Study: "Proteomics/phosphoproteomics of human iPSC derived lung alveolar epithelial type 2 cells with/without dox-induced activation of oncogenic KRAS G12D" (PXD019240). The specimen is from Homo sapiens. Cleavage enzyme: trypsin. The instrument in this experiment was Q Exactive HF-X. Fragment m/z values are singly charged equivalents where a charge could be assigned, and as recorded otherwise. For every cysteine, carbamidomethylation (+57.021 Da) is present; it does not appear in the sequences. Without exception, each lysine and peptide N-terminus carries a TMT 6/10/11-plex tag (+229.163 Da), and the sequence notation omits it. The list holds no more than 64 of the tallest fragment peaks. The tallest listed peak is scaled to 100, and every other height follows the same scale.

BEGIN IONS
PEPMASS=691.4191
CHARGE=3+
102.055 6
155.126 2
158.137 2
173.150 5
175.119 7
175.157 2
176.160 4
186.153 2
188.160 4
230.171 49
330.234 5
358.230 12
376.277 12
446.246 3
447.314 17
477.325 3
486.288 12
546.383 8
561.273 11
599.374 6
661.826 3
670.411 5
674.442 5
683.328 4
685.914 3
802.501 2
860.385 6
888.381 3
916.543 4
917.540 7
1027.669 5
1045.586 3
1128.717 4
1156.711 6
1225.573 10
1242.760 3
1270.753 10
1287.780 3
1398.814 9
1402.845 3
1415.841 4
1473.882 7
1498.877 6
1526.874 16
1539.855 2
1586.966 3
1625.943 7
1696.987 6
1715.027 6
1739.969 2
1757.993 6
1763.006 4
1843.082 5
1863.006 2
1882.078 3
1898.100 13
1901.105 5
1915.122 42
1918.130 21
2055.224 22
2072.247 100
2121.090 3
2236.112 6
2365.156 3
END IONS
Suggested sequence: QQIAKENQQVAK
Certainty: very strong
Modified residues: only the fixed ones
Molecular formula: C82[13C]12H161N22[15N]3O26
Monoisotopic mass: 2071.2358 Da
Error: -0.2 ppm
Bond coverage: 11 of 11
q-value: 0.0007
From protein: Ran guanine nucleotide release factor (RANGRF, Q9HD47)
Location: 109-120
Labelled peaks:
- y1, 376.28
- y2, 447.31
- y3, 546.38
- y4, 674.44
- y5, 802.50
- y6, 916.54
- y7, 1045.59
- y8, 1402.85
- y9, 1473.88
- y10, 1586.97
- y11, 1715.03
- b1, 358.23
- b2, 486.29
- b3, 599.37
- b4, 670.41
- b5, 1027.67
- b6, 1156.71
- b7, 1270.75
- b8, 1398.81
- b9, 1526.87
- b10, 1625.94
- b11, 1696.99
- a1, 330.23
- a6, 1128.72
- a7, 1242.76
- a9, 1498.88
- precursor, 2072.25
- imm(E), 102.06
- cleaved tag, 230.17